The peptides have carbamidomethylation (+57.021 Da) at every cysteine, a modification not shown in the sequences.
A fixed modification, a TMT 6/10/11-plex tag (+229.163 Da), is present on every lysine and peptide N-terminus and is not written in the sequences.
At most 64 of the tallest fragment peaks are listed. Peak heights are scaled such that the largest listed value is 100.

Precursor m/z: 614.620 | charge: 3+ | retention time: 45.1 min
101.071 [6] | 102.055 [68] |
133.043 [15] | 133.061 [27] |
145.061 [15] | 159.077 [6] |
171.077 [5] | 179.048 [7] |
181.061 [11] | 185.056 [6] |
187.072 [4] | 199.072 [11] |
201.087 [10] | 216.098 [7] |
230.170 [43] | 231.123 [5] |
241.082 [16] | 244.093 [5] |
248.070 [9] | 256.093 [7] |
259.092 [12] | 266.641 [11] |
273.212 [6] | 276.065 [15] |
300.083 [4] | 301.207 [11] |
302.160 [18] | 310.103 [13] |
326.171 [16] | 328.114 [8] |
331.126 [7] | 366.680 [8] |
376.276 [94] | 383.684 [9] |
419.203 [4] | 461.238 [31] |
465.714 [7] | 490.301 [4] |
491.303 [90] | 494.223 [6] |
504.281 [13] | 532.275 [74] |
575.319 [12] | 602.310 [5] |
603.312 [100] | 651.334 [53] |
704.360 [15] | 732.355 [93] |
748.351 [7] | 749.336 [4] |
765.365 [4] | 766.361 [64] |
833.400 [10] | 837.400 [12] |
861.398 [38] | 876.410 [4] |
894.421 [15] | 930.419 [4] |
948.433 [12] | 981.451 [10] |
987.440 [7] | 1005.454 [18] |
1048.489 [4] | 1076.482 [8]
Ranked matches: {"ACAAEESGAN(+0.98)CDK": 0.99}
Calculated monoisotopic mass: 1840.8337 Da
Intensity explained: 86%
Cleavages seen: 12 of 12
Residues the ladder does not order: none
What each peak is: 603.312 b4 | 376.276 y1 | 732.355 b5 | 491.303 y2 | 532.275 b3 | 102.055 imm. E | 766.361 y4 | 651.334 y3 | 230.170 cleaved tag | 861.398 b6 | 461.238 b2 | 1005.454 b8 | 326.171 y3²⁺ | 241.082 int. EE-H2O | 145.061 int. SG | 133.043 imm. C(cam) | 704.360 a5 | 894.421 y6 | 276.065 int. N(+0.98)C | 504.281 a3 | 837.400 y5 | 575.319 a4 | 259.092 int. EE | 948.433 b7 | 301.207 b1 | 981.451 y7 | 833.400 a6 | 201.087 int. AE | 248.070 int. N(+0.98)C-CO | 383.684 y4²⁺ | 1076.482 b9 | 748.351 y4-H2O | 331.126 int. SGAN(+0.98) | 216.098 int. SGA | 987.440 b8-H2O | 159.077 int. AN(+0.98)-CO | 273.212 a1 | 244.093 int. GAN(+0.98) | 749.336 y4-NH3 | 1048.489 a9 | 930.419 b7-H2O | 187.072 int. AN(+0.98) | 876.410 y6-H2O | 419.203 y5²⁺

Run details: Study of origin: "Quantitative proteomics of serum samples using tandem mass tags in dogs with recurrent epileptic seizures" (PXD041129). Sample species: Canis lupus. Experimental condition: material: serum. The proteins had been digested by trypsin. MS used: Q Exactive.